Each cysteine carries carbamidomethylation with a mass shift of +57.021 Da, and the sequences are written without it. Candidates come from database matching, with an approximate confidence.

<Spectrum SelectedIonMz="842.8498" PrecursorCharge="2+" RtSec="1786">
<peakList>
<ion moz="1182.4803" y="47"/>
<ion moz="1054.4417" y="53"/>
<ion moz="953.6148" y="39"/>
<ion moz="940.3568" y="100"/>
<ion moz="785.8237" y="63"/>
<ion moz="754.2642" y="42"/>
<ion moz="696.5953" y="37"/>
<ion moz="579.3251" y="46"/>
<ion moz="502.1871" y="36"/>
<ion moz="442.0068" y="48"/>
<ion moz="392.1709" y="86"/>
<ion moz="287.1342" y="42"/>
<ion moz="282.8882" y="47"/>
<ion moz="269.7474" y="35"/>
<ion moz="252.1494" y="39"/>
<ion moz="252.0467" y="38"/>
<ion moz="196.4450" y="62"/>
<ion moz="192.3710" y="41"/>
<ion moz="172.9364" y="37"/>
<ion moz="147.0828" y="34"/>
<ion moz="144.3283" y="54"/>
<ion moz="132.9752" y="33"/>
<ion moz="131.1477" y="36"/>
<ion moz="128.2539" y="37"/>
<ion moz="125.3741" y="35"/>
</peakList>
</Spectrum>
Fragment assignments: 940.36 = y(8) | 392.17 = y(3) | 1182.48 = y(10) | 754.26 = y(6) | 287.13 = b(3)
Match: TGQSEELVSCSDCGR
Assignment confidence: 0.90
Chemical formula: C63H105N21O29S2 | Monoisotopic mass: 1683.6828 Da | Error: +1.3 ppm | Matched intensity: 27% | Backbone bonds with an ion: 5 of 14 | Order not fixed by the main ion series: T1-Q3, S4-E5, E6-L7, V8-S9, C10-D12, C13-R15

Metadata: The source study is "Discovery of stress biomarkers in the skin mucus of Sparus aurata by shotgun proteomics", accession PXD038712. Species of origin: Sparus aurata. Experimental condition: material: skin mucus; treatment: hypoxia. Digest: trypsin. MS instrument: Q Exactive.